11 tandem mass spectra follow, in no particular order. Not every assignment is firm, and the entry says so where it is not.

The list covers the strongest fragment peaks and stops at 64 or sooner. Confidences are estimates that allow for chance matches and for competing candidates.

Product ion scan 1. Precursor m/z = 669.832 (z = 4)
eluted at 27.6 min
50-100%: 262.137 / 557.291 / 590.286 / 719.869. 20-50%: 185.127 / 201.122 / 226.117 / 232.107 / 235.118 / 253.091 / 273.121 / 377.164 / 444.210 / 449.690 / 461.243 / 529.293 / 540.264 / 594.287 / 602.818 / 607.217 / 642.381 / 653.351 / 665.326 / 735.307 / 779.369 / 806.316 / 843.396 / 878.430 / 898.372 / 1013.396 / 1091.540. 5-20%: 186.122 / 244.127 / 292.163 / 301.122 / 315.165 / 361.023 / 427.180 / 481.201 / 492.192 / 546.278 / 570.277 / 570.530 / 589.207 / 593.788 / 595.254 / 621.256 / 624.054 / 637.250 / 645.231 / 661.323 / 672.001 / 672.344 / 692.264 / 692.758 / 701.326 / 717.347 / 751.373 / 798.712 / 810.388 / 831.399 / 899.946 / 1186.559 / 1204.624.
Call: ALVDHENVISC[Carbamidomethyl]PHLGASTK[Carbamidomethyl]EAQSR (0.35)
Matched peaks: 461.243 [y4], 590.286 [y5 +E], 1091.540 [y10], 546.278 [y10++], 1204.624 [y11 +L], 602.818 [y11++], 719.869 [y13++ +PH], 843.396 [y15++ +SC[Carbamidomethyl]], 899.946 [y16++ +I], 831.399 [y22+++], 185.127 [b2 +AL], 665.326 [b6], 779.369 [b7 +N], 878.430 [b8 +V], 751.373 [a7], 481.201 [internal VDHE]

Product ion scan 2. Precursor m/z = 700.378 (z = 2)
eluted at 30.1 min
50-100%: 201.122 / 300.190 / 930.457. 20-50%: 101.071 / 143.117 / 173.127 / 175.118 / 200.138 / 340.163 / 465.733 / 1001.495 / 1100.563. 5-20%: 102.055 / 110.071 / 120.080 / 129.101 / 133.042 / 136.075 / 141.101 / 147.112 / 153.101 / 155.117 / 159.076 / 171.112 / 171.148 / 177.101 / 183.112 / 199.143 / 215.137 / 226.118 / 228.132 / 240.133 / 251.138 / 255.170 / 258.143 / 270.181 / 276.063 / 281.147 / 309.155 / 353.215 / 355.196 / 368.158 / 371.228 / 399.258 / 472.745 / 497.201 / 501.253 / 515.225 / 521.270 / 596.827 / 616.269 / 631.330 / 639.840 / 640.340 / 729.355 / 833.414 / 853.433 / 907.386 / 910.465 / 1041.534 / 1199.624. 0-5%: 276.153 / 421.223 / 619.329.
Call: SIVVAPSQTLNDR (0.99)
Matched peaks: 175.118 [y1 +R], 833.414 [y7], 930.457 [y8 +P], 465.733 [y8++], 1001.495 [y9 +A], 501.253 [y9++], 1100.563 [y10 +V], 1199.624 [y11 +V], 201.122 [b2 +SI], 300.190 [b3 +V], 399.258 [b4 +V], 729.355 [y6-NH3], 183.112 [b2-H2O], 173.127 [a2], 143.117 [internal VA-CO], 171.112 [internal VA], 171.148 [internal VV-CO], 199.143 [internal VV], 200.138 [internal LN-CO], 215.137 [internal TL], 228.132 [internal LN], 270.181 [internal VVA], 355.196 [internal VAPS], 101.071 [Q immonium]

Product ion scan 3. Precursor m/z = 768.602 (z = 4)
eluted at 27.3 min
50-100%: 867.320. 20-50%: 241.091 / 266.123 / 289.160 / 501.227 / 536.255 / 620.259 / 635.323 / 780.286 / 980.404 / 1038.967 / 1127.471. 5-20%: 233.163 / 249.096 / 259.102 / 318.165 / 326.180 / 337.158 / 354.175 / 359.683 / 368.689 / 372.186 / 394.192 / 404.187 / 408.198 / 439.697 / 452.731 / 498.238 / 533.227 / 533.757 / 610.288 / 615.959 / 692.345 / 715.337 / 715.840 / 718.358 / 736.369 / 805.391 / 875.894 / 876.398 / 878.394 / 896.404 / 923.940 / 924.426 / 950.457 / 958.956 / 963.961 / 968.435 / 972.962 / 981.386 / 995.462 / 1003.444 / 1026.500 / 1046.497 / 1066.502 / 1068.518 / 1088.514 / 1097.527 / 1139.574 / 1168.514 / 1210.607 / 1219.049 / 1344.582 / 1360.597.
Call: no peptide assigned

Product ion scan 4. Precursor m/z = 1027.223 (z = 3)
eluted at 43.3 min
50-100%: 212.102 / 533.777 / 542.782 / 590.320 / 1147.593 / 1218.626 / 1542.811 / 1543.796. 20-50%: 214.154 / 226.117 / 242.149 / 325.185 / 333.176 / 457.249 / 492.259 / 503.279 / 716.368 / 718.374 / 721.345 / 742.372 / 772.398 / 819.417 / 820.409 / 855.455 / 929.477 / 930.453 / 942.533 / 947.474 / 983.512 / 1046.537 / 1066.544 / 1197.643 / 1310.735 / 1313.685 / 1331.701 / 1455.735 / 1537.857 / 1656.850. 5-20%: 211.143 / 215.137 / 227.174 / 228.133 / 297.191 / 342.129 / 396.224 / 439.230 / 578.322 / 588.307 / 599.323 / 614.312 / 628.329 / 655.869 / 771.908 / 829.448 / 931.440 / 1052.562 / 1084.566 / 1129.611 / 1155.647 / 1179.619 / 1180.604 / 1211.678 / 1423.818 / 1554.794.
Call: [Carbamidomethyl]-ALKEENIQTLLINPNIATVQTSQGLADK (0.45); ALK[Carbamidomethyl]EENIQTLLINPNIATVQTSQGLADK (0.05)
Positional isomers that this scan does not fully resolve.
Matched peaks, taking the likeliest candidate: 333.176 [y3 +ADK], 503.279 [y5 +GL], 718.374 [y7 +SQ], 819.417 [y8 +T], 947.474 [y9 +Q], 1046.537 [y10 +V], 1147.593 [y11 +T], 1218.626 [y12 +A], 1331.701 [y13 +I], 1542.811 [y15 +PN], 771.908 [y15++], 1656.850 [y16 +N], 242.149 [b2 +[Carbamidomethyl]-AL], 628.329 [b5 +KEE], 742.372 [b6 +N], 855.455 [b7 +I], 983.512 [b8 +Q], 492.259 [b8++], 1084.566 [b9 +T], 542.782 [b9++], 1197.643 [b10 +L], 599.323 [b10++], 1310.735 [b11 +L], 655.869 [b11++], 1423.818 [b12 +I], 1537.857 [b13 +N], 614.312 [y6-NH3], 929.477 [y9-H2O], 930.453 [y9-NH3], 1313.685 [y13-H2O], 820.409 [y16-NH3++], 1066.544 [b9-H2O], 533.777 [b9-H2O++], 1179.619 [b10-H2O], 1180.604 [b10-NH3], 590.320 [b10-H2O++], 214.154 [a2], 212.102 [internal NP], 215.137 [internal TL], 227.174 [internal LL], 228.133 [internal NI], 325.185 [internal INP], 396.224 [internal PNIA], 439.230 [internal INPN]

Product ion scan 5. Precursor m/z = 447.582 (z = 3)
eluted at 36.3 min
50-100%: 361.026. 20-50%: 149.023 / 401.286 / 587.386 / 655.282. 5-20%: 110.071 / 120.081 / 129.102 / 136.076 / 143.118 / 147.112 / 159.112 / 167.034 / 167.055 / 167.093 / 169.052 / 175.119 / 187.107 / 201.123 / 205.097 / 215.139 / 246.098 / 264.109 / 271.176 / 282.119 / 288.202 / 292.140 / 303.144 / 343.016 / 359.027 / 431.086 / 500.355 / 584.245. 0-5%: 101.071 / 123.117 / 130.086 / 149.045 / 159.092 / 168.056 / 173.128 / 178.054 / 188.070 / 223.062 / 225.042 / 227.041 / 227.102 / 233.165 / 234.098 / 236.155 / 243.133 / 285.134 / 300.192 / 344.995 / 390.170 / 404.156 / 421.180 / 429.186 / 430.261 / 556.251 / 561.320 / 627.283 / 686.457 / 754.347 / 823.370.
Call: H[Carbamidomethyl]PEYAVSVLLR (0.35); [Carbamidomethyl]-HPEYAVSVLLR (0.35)
Positional isomers that this scan does not fully resolve.
Matched peaks, taking the likeliest candidate: 175.119 [y1 +R], 288.202 [y2 +L], 401.286 [y3 +L], 500.355 [y4 +V], 587.386 [y5 +S], 686.457 [y6 +V], 292.140 [b2 +H[Carbamidomethyl]P], 421.180 [b3 +E], 584.245 [b4 +Y], 655.282 [b5 +A], 754.347 [b6 +V], 271.176 [y2-NH3], 823.370 [b7-H2O], 167.093 [a1], 556.251 [a4], 627.283 [a5], 300.192 [internal SVL], 110.071 [H immonium], 136.076 [Y immonium]

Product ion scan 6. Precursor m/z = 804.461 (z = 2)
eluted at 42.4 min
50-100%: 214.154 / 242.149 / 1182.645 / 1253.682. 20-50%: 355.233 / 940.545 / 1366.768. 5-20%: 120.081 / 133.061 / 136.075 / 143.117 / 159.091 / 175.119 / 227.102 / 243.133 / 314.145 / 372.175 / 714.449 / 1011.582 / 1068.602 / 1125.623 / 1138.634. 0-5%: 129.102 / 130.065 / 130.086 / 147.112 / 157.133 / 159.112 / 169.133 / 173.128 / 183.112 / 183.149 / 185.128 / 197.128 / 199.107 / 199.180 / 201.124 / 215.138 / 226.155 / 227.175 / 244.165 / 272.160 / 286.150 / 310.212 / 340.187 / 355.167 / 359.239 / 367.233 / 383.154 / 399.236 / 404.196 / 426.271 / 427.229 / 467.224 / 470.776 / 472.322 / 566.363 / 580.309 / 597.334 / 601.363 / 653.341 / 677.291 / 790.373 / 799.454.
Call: [Carbamidomethyl]-ALIAGGGAPEIELALR (0.70)
Matched peaks: 175.119 [y1 +R], 359.239 [y3 +AL], 472.322 [y4 +L], 601.363 [y5 +E], 714.449 [y6 +I], 940.545 [y8 +PE], 470.776 [y8++], 1011.582 [y9 +A], 1068.602 [y10 +G], 1125.623 [y11 +G], 1182.645 [y12 +G], 1253.682 [y13 +A], 1366.768 [y14 +I], 242.149 [b2 +[Carbamidomethyl]-AL], 355.233 [b3 +I], 426.271 [b4 +A], 597.334 [b7 +GGG], 214.154 [a2], 157.133 [internal IA-CO], 185.128 [internal IA], 199.107 [internal PE-CO], 199.180 [internal LI-CO], 215.138 [internal EI-CO], 227.102 [internal PE], 227.175 [internal LI], 243.133 [internal EI], 340.187 [internal PEI], 372.175 [internal EIE]

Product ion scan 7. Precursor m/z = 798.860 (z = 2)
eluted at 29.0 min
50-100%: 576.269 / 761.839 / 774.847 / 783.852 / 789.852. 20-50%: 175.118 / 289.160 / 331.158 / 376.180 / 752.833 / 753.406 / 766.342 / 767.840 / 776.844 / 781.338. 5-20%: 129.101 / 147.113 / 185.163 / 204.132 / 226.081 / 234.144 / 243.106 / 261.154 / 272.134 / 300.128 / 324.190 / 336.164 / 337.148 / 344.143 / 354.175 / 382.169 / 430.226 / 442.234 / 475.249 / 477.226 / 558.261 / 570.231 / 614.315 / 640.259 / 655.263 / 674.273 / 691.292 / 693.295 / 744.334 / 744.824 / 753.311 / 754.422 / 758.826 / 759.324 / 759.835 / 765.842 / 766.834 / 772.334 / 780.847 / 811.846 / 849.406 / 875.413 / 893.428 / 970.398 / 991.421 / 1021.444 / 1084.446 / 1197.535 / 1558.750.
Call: VLGTSPEAIDSAENR with a calcium ion in place of two protons (+37.947 Da) (unlocalised) (0.40)
Matched peaks: 175.118 [y1 +R], 289.160 [y2 +N], 576.269 [y5 +SAE], 691.292 [y6 +D], 875.413 [y8 +AI], 570.231 [y10++ +PE[Cation:Ca]], 1021.444 [b10], 272.134 [y2-NH3], 558.261 [y5-H2O], 674.273 [y6-NH3], 655.263 [y12-H2O++], 185.163 [a2], 789.852 [precursor-H2O++]

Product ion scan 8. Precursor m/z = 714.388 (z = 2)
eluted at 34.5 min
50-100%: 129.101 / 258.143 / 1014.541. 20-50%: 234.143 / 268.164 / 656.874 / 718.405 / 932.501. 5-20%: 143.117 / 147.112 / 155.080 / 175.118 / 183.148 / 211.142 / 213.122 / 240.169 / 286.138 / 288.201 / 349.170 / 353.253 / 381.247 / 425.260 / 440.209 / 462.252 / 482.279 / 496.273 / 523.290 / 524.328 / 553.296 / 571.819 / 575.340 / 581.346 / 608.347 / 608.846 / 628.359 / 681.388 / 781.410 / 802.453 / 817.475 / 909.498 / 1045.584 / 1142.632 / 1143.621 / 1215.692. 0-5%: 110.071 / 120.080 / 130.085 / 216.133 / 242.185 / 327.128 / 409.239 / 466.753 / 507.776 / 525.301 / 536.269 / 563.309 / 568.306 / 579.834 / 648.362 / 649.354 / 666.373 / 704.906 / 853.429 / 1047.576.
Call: [Carbamidomethyl]-DIKPDNLLLDSK (0.55); D[Carbamidomethyl]IKPDNLLLDSK (0.15)
Positional isomers that this scan does not fully resolve.
Matched peaks, taking the likeliest candidate: 147.112 [y1 +K], 234.143 [y2 +S], 349.170 [y3 +D], 462.252 [y4 +L], 575.340 [y5 +L], 802.453 [y7 +NL], 1014.541 [y9 +PD], 507.776 [y9++], 1142.632 [y10 +K], 571.819 [y10++], 628.359 [y11++ +I], 286.138 [b2 +[Carbamidomethyl]-DI], 853.429 [b7], 129.101 [y1-H2O], 130.085 [y1-NH3], 216.133 [y2-H2O], 563.309 [y10-NH3++], 258.143 [a2], 327.128 [internal PDN], 440.209 [internal PDNL], 553.296 [internal PDNLL], 666.373 [internal PDNLLL]

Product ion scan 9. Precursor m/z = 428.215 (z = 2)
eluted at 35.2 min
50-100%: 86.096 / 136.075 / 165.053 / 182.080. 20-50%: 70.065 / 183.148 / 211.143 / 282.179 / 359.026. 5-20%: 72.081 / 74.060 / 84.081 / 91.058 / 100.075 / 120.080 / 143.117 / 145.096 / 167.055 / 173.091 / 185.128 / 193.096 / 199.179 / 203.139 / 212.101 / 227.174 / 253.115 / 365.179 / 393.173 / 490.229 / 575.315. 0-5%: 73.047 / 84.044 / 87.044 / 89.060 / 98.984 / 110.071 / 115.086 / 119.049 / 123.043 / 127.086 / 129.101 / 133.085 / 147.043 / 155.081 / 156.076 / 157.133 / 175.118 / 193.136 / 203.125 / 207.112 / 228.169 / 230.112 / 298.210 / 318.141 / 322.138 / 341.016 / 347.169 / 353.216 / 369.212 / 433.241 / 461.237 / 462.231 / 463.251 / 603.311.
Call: ATGYPLAY (0.98)
Matched peaks: 182.080 [y1 +Y], 253.115 [y2 +A], 463.251 [y4 +PL], 173.091 [b2 +AT], 230.112 [b3 +G], 393.173 [b4 +Y], 490.229 [b5 +P], 603.311 [b6 +L], 155.081 [b2-H2O], 212.101 [b3-H2O], 145.096 [a2], 365.179 [a4], 462.231 [a5], 575.315 [a6], 157.133 [internal LA-CO], 183.148 [internal PL-CO], 185.128 [internal LA], 211.143 [internal PL], 282.179 [internal PLA], 318.141 [internal GYP], 322.138 [internal TGY], 70.065 [P immonium], 74.060 [T immonium], 86.096 [L/I immonium], 136.075 [Y immonium]

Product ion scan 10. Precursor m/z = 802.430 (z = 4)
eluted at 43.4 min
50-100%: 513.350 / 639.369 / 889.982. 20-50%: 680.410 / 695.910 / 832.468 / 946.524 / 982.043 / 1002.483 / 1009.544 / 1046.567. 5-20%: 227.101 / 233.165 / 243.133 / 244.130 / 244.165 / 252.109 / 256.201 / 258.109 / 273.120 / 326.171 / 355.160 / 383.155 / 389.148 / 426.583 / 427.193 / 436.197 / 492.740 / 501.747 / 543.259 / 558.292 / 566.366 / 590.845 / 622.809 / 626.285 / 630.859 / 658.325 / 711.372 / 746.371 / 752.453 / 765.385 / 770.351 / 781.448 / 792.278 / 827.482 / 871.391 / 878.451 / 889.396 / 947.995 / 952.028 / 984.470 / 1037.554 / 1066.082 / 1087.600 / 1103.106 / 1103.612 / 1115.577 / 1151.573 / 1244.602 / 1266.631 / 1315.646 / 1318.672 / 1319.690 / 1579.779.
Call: unidentified

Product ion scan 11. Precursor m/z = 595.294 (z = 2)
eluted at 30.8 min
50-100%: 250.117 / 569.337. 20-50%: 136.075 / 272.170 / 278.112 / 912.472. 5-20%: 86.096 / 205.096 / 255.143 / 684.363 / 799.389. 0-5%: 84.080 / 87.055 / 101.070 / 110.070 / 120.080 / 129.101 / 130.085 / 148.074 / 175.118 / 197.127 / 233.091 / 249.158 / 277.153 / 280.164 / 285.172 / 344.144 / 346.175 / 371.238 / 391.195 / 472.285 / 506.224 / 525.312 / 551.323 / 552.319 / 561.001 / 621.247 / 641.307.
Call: [Carbamidomethyl]-GYLDDPTVPR (0.70)
Matched peaks: 175.118 [y1 +R], 272.170 [y2 +P], 371.238 [y3 +V], 472.285 [y4 +T], 569.337 [y5 +P], 285.172 [y5++], 684.363 [y6 +D], 799.389 [y7 +D], 912.472 [y8 +L], 278.112 [b2 +[Carbamidomethyl]-GY], 391.195 [b3 +L], 506.224 [b4 +D], 621.247 [b5 +D], 255.143 [y2-NH3], 551.323 [y5-H2O], 87.055 [a1], 250.117 [a2], 197.127 [internal VP], 249.158 [internal YL-CO], 277.153 [internal YL], 344.144 [internal LDD], 86.096 [L/I immonium], 136.075 [Y immonium]

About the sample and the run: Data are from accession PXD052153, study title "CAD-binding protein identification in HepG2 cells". Source organism: Homo sapiens. The peptides result from digestion with trypsin. Which instrument and fragmentation? Q Exactive and HCD.